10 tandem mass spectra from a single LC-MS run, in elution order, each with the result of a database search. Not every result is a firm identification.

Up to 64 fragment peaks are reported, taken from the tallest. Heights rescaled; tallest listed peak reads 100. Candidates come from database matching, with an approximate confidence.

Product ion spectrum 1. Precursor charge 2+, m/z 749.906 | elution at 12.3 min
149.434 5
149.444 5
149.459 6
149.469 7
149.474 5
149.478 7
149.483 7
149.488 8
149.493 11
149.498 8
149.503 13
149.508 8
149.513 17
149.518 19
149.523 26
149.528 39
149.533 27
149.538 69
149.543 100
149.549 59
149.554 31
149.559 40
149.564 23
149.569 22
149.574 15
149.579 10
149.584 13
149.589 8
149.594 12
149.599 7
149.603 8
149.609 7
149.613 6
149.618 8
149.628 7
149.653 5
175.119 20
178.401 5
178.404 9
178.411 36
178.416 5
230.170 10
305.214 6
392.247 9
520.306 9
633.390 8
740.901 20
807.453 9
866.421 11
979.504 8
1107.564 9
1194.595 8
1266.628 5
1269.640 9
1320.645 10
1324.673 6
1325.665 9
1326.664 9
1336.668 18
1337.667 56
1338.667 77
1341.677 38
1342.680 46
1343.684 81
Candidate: (tmtpro)-SQISSLSSTER
Conf.: probable
Alternative assignments: -
Bonds covered: 5 of 10 | Observed mass: 1497.797 Da
Ion assignments:
| m/z | ion |
|---|---|
| 175.119 | y1 |
| 866.421 | y8 |
| 979.504 | y9 |
| 1107.564 | y10 |
| 392.247 | b1 |
| 520.306 | b2 |
| 633.390 | b3 |
| 807.453 | b5 |
| 740.901 | prec-H2O++ |
| 305.214 | intact tag |

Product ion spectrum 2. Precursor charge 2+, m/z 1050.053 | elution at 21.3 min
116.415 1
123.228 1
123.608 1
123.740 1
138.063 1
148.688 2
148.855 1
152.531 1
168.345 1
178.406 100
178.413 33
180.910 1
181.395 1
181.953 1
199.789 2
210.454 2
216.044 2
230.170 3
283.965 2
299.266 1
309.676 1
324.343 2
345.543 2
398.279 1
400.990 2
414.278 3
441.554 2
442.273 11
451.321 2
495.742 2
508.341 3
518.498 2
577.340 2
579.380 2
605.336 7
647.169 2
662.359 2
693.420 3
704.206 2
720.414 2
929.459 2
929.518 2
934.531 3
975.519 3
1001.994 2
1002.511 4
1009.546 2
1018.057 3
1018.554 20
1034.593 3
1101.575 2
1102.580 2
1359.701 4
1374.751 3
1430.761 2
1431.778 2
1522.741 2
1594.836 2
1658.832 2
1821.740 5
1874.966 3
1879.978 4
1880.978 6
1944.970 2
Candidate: (tmtpro)-HYGPGWVSM(ox)ANAGK(tmtpro)
Conf.: probable
Alternative assignments: -
Bonds covered: 9 of 13 | Observed mass: 2098.091 Da
Ion assignments:
| m/z | ion |
|---|---|
| 451.321 | y1 |
| 508.341 | y2 |
| 579.380 | y3 |
| 693.420 | y4 |
| 442.273 | b1 |
| 605.336 | b2 |
| 662.359 | b3 |
| 1002.511 | b6 |
| 1101.575 | b7 |
| 934.531 | y7-CH4SO |
| 1430.761 | y12-CH4SO |
| 414.278 | a1 |
| 577.340 | a2 |
| 1018.057 | prec-CH4SO++ |

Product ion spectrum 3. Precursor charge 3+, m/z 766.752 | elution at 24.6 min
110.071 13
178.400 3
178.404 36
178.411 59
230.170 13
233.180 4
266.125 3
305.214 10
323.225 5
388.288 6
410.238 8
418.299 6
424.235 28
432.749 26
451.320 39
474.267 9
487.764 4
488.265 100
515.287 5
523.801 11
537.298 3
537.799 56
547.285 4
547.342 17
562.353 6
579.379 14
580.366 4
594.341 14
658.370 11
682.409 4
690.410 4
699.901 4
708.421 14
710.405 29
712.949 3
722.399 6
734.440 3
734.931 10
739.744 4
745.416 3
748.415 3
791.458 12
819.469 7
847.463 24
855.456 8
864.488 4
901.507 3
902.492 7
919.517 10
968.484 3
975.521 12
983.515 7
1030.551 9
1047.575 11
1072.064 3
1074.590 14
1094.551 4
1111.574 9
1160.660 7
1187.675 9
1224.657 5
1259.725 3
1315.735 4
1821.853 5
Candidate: (tmtpro)-LEYHQVIQQM(ox)EQK(tmtpro)
Conf.: confident
Alternative assignments: -
Bonds covered: 12 of 12 | Observed mass: 2297.234 Da
Ion assignments:
| m/z | ion |
|---|---|
| 451.320 | y1 |
| 579.379 | y2 |
| 708.421 | y3 |
| 855.456 | y4 |
| 983.515 | y5 |
| 1111.574 | y6 |
| 1224.657 | y7 |
| 418.299 | b1 |
| 547.342 | b2 |
| 710.405 | b3 |
| 847.463 | b4 |
| 424.235 | b4++ |
| 975.521 | b5 |
| 488.265 | b5++ |
| 1074.590 | b6 |
| 537.799 | b6++ |
| 1187.675 | b7 |
| 594.341 | b7++ |
| 1315.735 | b8 |
| 658.370 | b8++ |
| 722.399 | b9++ |
| 562.353 | y2-NH3 |
| 690.410 | y3-H2O |
| 791.458 | y4-CH4SO |
| 919.517 | y5-CH4SO |
| 1047.575 | y6-CH4SO |
| 1094.551 | y6-NH3 |
| 547.285 | y6-H2O++ |
| 1160.660 | y7-CH4SO |
| 1259.725 | y8-CH4SO |
| 682.409 | a3 |
| 819.469 | a4 |
| 745.416 | prec-CH4SO+++ |
| 266.125 | internal-HQ |
| 110.071 | H immonium |
| 305.214 | intact tag |

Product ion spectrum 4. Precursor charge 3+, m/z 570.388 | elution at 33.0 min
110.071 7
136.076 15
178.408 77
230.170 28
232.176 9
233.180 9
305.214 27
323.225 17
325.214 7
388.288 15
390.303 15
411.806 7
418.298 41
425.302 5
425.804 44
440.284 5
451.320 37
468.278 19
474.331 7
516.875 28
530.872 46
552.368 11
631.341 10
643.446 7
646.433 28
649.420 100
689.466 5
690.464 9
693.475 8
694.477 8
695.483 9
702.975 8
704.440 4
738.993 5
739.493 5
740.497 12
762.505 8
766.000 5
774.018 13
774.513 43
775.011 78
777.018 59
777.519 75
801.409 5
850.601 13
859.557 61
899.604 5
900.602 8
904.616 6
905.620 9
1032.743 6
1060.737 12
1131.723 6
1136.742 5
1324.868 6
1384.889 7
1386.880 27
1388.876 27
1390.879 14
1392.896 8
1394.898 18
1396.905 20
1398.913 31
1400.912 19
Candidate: (tmtpro)-IK(tmtpro)PLPTK(tmtpro)
Conf.: likely
Alternative assignments: (tmtpro)-LK(tmtpro)PIPTK(tmtpro) (unlikely)
Leucine and isoleucine cannot be told apart here.
Observed mass: 1708.142 Da
Ion assignments, assuming the first:
| m/z | ion |
|---|---|
| 451.320 | y1 |
| 552.368 | y2 |
| 649.420 | y3 |
| 325.214 | y3++ |
| 762.505 | y4 |
| 859.557 | y5 |
| 646.433 | y6++ |
| 418.298 | b1 |
| 850.601 | b2 |
| 425.804 | b2++ |
| 474.331 | b3++ |
| 1060.737 | b4 |
| 530.872 | b4++ |
| 390.303 | a1 |
| 1032.743 | a4 |
| 643.446 | internal-K(tmtpro)PL |
| 740.497 | internal-K(tmtpro)PLP |
| 305.214 | intact tag |

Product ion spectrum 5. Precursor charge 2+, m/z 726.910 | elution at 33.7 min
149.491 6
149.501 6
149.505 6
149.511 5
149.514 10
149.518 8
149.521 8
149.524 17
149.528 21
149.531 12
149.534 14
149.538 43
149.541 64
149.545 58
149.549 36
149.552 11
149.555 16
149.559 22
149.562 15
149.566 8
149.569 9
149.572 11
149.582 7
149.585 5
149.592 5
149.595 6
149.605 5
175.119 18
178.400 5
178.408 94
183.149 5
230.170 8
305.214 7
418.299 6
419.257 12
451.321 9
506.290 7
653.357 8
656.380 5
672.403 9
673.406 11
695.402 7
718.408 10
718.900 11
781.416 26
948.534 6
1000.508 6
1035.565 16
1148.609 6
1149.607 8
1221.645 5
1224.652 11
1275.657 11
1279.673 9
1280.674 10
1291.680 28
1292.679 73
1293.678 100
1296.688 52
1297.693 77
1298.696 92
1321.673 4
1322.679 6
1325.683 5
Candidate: (tmtpro)-NSFQPISSLR
Conf.: probable
Alternative assignments: -
Bonds covered: 5 of 9 | Observed mass: 1451.805 Da
Ion assignments:
| m/z | ion |
|---|---|
| 175.119 | y1 |
| 672.403 | y6 |
| 419.257 | b1 |
| 506.290 | b2 |
| 653.357 | b3 |
| 781.416 | b4 |
| 305.214 | intact tag |

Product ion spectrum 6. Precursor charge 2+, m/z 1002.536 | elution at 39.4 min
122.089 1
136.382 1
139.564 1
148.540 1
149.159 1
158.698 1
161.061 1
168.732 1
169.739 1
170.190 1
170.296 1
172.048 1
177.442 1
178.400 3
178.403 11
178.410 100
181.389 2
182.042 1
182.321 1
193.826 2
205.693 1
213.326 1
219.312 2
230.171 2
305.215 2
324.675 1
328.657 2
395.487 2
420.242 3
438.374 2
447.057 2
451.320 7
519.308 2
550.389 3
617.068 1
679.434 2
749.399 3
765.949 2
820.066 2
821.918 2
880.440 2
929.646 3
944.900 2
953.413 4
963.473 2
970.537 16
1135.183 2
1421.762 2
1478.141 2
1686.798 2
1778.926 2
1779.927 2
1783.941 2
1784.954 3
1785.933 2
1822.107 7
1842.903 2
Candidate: (tmtpro)-DVTEMM(ox)AQVEVK(tmtpro)
Conf.: probable
Alternative assignments: -
Bonds covered: 7 of 11 | Observed mass: 2003.057 Da
Ion assignments:
| m/z | ion |
|---|---|
| 451.320 | y1 |
| 550.389 | y2 |
| 679.434 | y3 |
| 420.242 | b1 |
| 519.308 | b2 |
| 749.399 | b4 |
| 880.440 | b5 |
| 1421.762 | y10-CH4SO |
| 963.473 | b6-CH4SO |
| 970.537 | prec-CH4SO++ |
| 305.215 | intact tag |

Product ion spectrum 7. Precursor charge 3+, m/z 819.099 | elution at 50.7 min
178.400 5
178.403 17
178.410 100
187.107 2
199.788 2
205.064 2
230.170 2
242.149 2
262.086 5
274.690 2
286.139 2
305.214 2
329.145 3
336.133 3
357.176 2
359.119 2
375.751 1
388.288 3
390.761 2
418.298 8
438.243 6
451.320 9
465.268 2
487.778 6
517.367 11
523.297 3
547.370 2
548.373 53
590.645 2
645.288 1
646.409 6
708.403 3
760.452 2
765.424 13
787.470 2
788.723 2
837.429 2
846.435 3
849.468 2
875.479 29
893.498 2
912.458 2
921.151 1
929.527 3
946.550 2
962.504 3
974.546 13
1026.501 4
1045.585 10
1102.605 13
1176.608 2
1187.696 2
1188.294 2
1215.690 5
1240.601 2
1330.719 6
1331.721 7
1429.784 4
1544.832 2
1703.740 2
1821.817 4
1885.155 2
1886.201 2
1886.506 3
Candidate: (tmtpro)-LVENDVAGIDVNM(ox)GC(cam)PK(tmtpro)
Conf.: confident
Alternative assignments: -
Bonds covered: 16 of 16 | Observed mass: 2454.275 Da
Ion assignments:
| m/z | ion |
|---|---|
| 451.320 | y1 |
| 548.373 | y2 |
| 274.690 | y2++ |
| 708.403 | y3 |
| 765.424 | y4 |
| 912.458 | y5 |
| 1026.501 | y6 |
| 1240.601 | y8 |
| 418.298 | b1 |
| 517.367 | b2 |
| 646.409 | b3 |
| 760.452 | b4 |
| 875.479 | b5 |
| 974.546 | b6 |
| 1045.585 | b7 |
| 1102.605 | b8 |
| 1215.690 | b9 |
| 1330.719 | b10 |
| 1429.784 | b11 |
| 962.504 | y6-CH4SO |
| 946.550 | a6 |
| 1187.696 | a9 |
| 205.064 | internal-M(ox)G |
| 242.149 | internal-AGI |
| 262.086 | internal-NM(ox) |
| 286.139 | internal-DVA |
| 329.145 | internal-NDV |
| 357.176 | internal-AGID |
| 359.119 | internal-END |
| 305.214 | intact tag |
| 1331.721 | b10 13C |

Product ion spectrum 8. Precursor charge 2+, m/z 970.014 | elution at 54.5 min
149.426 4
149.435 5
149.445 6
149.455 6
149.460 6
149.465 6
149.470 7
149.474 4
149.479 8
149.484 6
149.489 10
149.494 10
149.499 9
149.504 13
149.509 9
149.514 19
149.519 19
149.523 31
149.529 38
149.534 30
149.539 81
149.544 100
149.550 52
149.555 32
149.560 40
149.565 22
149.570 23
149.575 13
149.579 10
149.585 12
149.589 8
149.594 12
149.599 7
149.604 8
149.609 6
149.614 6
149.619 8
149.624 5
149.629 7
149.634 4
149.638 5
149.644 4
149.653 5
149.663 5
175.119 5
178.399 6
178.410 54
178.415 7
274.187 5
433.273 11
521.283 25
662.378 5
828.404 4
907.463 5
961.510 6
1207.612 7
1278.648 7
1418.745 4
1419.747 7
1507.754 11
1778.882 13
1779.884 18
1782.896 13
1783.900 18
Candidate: (tmtpro)-QTQAGLESAIDAFQR
Conf.: probable
Alternative assignments: -
Bonds covered: 5 of 14 | Observed mass: 1938.013 Da
Ion assignments:
| m/z | ion |
|---|---|
| 175.119 | y1 |
| 521.283 | y4 |
| 907.463 | y8 |
| 433.273 | b1 |
| 662.378 | b3 |
| 1418.745 | b11 |
| 1419.747 | b11 13C |

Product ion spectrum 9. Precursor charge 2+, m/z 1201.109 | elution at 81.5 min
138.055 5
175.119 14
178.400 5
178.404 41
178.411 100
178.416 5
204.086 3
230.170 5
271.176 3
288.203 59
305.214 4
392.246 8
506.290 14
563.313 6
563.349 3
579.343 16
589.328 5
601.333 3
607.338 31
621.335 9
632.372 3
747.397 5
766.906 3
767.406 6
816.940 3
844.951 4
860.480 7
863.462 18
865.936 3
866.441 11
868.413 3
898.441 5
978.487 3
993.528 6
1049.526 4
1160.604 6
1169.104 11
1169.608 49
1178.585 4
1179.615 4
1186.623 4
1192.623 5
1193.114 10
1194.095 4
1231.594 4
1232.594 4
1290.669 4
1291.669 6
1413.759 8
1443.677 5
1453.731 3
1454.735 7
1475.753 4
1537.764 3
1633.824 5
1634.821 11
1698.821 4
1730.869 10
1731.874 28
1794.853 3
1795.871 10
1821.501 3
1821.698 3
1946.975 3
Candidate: (tmtpro)-SNTPPM(ox)YLQADIEAFDIR
Conf.: confident
Alternative assignments: -
Bonds covered: 11 of 17 | Observed mass: 2400.203 Da
Ion assignments:
| m/z | ion |
|---|---|
| 175.119 | y1 |
| 288.203 | y2 |
| 621.335 | y5 |
| 863.462 | y7 |
| 978.487 | y8 |
| 1049.526 | y9 |
| 1290.669 | y11 |
| 1453.731 | y12 |
| 392.246 | b1 |
| 506.290 | b2 |
| 607.338 | b3 |
| 271.176 | y2-NH3 |
| 1730.869 | y15-CH4SO |
| 589.328 | b3-H2O |
| 1633.824 | b12-H2O |
| 579.343 | a3 |
| 1169.104 | prec-CH4SO++ |
| 305.214 | intact tag |
| 1291.669 | y11 13C |

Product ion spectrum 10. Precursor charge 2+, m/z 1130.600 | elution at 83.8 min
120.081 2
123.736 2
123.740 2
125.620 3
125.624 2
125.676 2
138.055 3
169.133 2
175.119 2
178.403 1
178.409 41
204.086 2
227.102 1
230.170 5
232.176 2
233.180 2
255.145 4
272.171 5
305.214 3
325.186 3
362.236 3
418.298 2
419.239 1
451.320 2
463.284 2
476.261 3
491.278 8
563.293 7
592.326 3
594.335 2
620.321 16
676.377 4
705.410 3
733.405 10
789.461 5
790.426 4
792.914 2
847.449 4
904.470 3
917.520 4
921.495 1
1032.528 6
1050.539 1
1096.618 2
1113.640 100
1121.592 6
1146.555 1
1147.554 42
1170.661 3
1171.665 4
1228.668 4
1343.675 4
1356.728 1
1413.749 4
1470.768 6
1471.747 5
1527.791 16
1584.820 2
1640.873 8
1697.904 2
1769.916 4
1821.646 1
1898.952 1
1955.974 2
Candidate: (tmtpro)-GEELGGGQDPVQLLSGFPR
Conf.: confident
Alternative assignments: -
Bonds covered: 17 of 18 | Observed mass: 2259.185 Da
Ion assignments:
| m/z | ion |
|---|---|
| 175.119 | y1 |
| 272.171 | y2 |
| 419.239 | y3 |
| 476.261 | y4 |
| 563.293 | y5 |
| 676.377 | y6 |
| 789.461 | y7 |
| 917.520 | y8 |
| 1113.640 | y10 |
| 1228.668 | y11 |
| 1356.728 | y12 |
| 1413.749 | y13 |
| 1470.768 | y14 |
| 1527.791 | y15 |
| 1640.873 | y16 |
| 1769.916 | y17 |
| 1898.952 | y18 |
| 362.236 | b1 |
| 491.278 | b2 |
| 620.321 | b3 |
| 733.405 | b4 |
| 790.426 | b5 |
| 847.449 | b6 |
| 904.470 | b7 |
| 1032.528 | b8 |
| 1147.554 | b9 |
| 1343.675 | b11 |
| 1471.747 | b12 |
| 1584.820 | b13 |
| 1697.904 | b14 |
| 255.145 | y2-NH3 |
| 1096.618 | y10-NH3 |
| 463.284 | a2 |
| 592.326 | a3 |
| 705.410 | a4 |
| 1121.592 | prec-H2O++ |
| 325.186 | internal-PVQ |
| 120.081 | F immonium |
| 305.214 | intact tag |

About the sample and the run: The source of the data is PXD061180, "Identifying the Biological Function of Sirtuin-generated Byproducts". The sample material stems from Homo sapiens. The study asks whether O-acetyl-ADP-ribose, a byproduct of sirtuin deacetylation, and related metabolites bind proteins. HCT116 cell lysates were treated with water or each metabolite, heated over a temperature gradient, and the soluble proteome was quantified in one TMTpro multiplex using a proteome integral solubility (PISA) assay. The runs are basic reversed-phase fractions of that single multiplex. Conditions of this sample: strain: HCT116; material: cell lysate; extract: soluble fraction after 48-58 °C heat gradient; multiplexed treatments: water control, O-acetyl-ADP-ribose, ADP-ribose, nicotinamide, NAD, AMP (1 mM each). Protease for the digest: trypsin. Mass spectrometer: Orbitrap Fusion Lumos. Fragmentation method: HCD.